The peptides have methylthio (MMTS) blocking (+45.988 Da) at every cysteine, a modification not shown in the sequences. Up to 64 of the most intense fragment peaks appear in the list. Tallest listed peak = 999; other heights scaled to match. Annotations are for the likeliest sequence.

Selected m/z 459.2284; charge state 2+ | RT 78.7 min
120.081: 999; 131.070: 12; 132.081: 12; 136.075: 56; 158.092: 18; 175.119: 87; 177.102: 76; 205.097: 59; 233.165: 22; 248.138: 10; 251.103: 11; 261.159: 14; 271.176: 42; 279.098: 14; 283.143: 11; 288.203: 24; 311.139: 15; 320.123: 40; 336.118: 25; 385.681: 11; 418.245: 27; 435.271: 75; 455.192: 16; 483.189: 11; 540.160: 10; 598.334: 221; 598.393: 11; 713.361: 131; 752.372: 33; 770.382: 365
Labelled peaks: 175.119 is y_1 +R, 288.203 is y_2 +I, 435.271 is y_3 +F, 598.334 is y_4 +Y, 713.361 is y_5 +D, 770.382 is y_6 +G, 205.097 is b_2 +FG, 320.123 is b_3 +D, 483.189 is b_4 +Y, 158.092 is y_1-NH3, 271.176 is y_2-NH3, 418.245 is y_3-NH3, 752.372 is y_6-H2O, 177.102 is a_2, 455.192 is a_4, 233.165 is internal-FI-CO, 251.103 is internal-DY-CO, 261.159 is internal-FI, 279.098 is internal-DY, 283.143 is internal-YF-CO, 311.139 is internal-YF, 336.118 is internal-GDY, 120.081 is Imm-F, 136.075 is Imm-Y
First choice: FGDYFIR - near certain
Formula: C45H60N10O11; Precursor mass error: -2.2 ppm; Matched intensity: 97%; Bond coverage: 6 of 6; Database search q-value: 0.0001

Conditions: Organism: Marchantia polymorpha. Digested with trypsin. Which instrument and fragmentation? Orbitrap Exploris 480 and HCD.